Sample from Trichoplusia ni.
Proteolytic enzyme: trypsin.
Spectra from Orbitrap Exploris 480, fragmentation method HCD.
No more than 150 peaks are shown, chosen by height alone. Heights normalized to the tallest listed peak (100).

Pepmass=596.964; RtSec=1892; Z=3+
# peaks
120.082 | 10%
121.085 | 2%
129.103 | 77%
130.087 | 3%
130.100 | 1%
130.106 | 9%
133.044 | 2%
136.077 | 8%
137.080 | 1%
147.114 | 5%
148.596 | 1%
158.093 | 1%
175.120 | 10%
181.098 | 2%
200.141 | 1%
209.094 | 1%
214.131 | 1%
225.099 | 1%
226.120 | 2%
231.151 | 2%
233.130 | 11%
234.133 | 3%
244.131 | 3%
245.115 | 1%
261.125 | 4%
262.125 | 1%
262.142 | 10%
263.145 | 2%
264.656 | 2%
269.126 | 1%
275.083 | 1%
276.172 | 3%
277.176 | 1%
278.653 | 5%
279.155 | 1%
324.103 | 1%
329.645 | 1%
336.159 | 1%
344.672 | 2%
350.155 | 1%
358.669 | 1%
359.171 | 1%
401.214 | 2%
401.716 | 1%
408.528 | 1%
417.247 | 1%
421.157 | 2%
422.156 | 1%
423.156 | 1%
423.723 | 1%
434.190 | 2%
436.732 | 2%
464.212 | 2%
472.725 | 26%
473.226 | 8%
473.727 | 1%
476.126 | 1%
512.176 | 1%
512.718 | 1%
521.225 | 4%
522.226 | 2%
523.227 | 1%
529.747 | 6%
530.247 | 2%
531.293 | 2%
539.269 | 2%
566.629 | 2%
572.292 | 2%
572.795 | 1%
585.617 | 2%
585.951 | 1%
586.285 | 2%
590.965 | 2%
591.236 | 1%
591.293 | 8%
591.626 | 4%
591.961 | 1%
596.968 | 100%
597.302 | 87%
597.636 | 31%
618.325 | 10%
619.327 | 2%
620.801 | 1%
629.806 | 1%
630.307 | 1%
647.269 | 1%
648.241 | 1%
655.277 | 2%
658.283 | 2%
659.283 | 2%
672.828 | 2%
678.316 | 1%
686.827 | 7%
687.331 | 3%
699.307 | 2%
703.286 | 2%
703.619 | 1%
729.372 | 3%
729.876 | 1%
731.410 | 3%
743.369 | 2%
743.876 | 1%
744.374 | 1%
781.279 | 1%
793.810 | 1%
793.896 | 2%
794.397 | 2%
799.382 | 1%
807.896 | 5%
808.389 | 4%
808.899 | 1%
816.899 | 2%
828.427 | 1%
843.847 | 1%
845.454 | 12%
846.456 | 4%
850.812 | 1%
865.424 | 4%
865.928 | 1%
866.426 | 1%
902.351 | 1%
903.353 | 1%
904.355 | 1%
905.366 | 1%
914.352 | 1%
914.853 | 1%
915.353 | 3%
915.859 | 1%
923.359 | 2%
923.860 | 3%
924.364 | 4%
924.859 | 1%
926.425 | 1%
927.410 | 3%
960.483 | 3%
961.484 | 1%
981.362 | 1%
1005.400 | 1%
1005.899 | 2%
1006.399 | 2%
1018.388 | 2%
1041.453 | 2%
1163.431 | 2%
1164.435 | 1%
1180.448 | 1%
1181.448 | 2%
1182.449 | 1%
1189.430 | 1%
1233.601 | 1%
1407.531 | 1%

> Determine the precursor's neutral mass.
1787.870 Da, where the mass equals 3 times (m/z − 1.00728).

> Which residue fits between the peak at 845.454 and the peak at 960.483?
Gap 115.029: aspartate (D), residue mass 115.027.

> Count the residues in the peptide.
Residues: 14.

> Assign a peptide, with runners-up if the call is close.
#1 RRNEC[Carbamidomethyl]LDNLSNLER [99%]

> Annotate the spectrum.
596.968 = precursor 3+, 597.302 = precursor 3+ 13C, 597.636 = precursor 3+ 13C2, 472.725 = b7 2+, 845.454 = y7, 618.325 = y5, 175.120 = y1, 591.293 = precursor-NH3 3+, 473.226 = b7 2+ 13C, 686.827 = b11 2+, 529.747 = b8 2+, 278.653 = b4 2+, 807.896 = b13 2+, 591.626 = precursor-NH3 3+ 13C, 846.456 = y7 13C, 960.483 = y8, 731.410 = y6, 687.331 = b11 2+ 13C, 927.410 = b7-NH3, 699.307 = b5-NH3, 133.044 = immonium C(cam), 816.899 = y13 2+, 464.212 = b7-NH3 2+, 743.369 = b12 2+, 539.269 = b4-NH3, 586.285 = b9 2+, 530.247 = b8 2+ 13C, 590.965 = precursor-H2O 3+, 531.293 = y4, 619.327 = y5 13C, 1041.453 = b8-NH3, 214.131 = b3 2+, 961.484 = y8 13C, 1233.601 = y10, 620.801 = b10-H2O 2+, 473.727 = b7 2+ 13C2, 158.093 = y1-NH3, 799.382 = b13-NH3 2+, 358.669 = b5 2+, 828.427 = y7-NH3, 678.316 = b11-NH3 2+, 743.876 = b12 2+ 13C, 744.374 = b12 2+ 13C2, 350.155 = b5-NH3 2+, 279.155 = b4 2+ 13C, 926.425 = b7-H2O, 591.961 = precursor-NH3 3+ 13C2, 629.806 = b10 2+, 417.247 = y3, 630.307 = b10 2+ 13C, 148.596 = b2-NH3 2+